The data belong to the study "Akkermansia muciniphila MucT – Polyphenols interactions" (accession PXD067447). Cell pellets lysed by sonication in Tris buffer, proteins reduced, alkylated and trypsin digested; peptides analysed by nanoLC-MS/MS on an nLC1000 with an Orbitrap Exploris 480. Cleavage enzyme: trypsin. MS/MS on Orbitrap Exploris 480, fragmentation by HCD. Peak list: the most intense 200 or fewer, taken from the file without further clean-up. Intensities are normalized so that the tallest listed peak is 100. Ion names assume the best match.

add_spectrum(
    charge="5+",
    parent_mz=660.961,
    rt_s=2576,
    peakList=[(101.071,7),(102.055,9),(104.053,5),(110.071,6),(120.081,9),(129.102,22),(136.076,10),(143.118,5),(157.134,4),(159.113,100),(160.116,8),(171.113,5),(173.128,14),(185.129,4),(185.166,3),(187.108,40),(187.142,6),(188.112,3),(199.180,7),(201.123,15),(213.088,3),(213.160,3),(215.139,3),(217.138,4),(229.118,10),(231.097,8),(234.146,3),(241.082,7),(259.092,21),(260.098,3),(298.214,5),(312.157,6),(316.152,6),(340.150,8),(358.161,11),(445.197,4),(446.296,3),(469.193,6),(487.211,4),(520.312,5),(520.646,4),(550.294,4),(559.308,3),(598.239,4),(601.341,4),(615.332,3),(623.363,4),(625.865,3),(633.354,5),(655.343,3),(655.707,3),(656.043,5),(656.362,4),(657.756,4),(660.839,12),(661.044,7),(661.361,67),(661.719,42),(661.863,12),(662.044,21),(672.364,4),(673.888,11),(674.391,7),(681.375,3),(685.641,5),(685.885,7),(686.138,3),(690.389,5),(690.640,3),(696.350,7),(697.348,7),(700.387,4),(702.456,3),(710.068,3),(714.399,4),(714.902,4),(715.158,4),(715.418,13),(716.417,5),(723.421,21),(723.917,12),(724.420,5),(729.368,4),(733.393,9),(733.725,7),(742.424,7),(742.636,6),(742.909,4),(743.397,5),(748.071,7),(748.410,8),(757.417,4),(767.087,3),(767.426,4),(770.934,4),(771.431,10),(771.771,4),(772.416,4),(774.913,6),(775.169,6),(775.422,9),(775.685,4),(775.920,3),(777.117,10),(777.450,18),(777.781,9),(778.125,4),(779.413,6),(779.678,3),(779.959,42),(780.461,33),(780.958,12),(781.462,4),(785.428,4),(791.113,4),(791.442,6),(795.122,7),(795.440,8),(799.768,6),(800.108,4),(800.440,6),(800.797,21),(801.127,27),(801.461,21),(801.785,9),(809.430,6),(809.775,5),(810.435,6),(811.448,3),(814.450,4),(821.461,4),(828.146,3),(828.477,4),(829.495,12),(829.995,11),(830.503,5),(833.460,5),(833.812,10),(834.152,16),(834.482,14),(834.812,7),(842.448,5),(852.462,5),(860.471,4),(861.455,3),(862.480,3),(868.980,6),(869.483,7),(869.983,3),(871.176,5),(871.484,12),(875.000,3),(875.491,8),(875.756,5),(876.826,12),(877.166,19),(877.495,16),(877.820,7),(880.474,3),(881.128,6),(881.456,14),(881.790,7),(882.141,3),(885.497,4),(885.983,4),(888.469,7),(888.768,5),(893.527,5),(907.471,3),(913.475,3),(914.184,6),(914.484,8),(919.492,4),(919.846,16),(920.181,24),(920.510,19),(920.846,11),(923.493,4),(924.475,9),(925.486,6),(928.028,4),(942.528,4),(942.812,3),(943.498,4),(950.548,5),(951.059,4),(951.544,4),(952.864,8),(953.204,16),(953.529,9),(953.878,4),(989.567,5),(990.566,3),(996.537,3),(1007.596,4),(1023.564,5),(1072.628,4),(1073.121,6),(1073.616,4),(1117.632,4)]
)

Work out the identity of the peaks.
ion	m/z
y2 +SK	234.146
y4 +LV	446.296
y7 +AGK	702.456
y10 +TGE	989.567
y11 +Q	1117.632
y11++	559.308
y12++ +K	623.363
y13++ +T	673.888
y14++ +V	723.421
y15++ +L	779.959
y15+++	520.312
y16++ +V	829.495
y17++ +Q	893.527
y18++ +N	950.548
y20++ +ML	1072.628
y20+++	715.418
y22+++ +GK	777.117
y23+++ +A	800.797
y24+++ +V	833.812
y25+++ +E	876.826
y26+++ +E	919.846
y27+++ +V	952.864
b2 +SV	187.108
b3 +E	316.152
b4 +E	445.197
y1-H2O	129.102
y4-NH3++	215.139
y9-NH3	871.484
y14-NH3++	714.902
a2	159.113
int VA-CO	143.118
int VA	171.113
int VT-CO	173.128
int VL-CO	185.166
int VT	201.123
int VL	213.160
int VE	229.118
int EE-CO	231.097
int EE-H2O	241.082
int EE	259.092
int VEE-H2O	340.150
int VEE	358.161
imm Q	101.071
imm E	102.055
imm M	104.053
a2 iso1	160.116
b2 iso1	188.112
int EE iso1	260.098
y15+++ iso1	520.646
y13++ iso1	674.391
y14++ iso1	723.917
y14++ iso2	724.420
y22+++ iso1	777.450
y22+++ iso2	777.781
y15++ iso1	780.461
y15++ iso2	780.958
y15++ iso3	781.462
y23+++ iso1	801.127
y23+++ iso2	801.461
y16++ iso1	829.995
y16++ iso2	830.503
y24+++ iso1	834.152
y24+++ iso2	834.482
y24+++ iso3	834.812
y25+++ iso1	877.166
y25+++ iso2	877.495
y26+++ iso1	920.181
y26+++ iso2	920.510
y26+++ iso3	920.846
y27+++ iso1	953.204
y10 iso1	990.566
y20++ iso1	1073.121
y20++ iso2	1073.616

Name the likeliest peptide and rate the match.
  SVEEVEEVAGKMLNQVLVTKQTGEAGKLVSK (prob. 99%)

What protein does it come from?
Succinate--CoA ligase [ADP-forming] subunit beta (sucC, B2UMH5), residues 72 to 102.

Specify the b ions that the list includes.
b2, b3 and b4.

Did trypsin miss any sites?
3, namely after K11, K20 and K27.

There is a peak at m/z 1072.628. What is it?
That's y20++ at m/z 1072.628, in other words the last 20 residues (MLNQVLVTKQTGEAGKLVSK), charge 2+.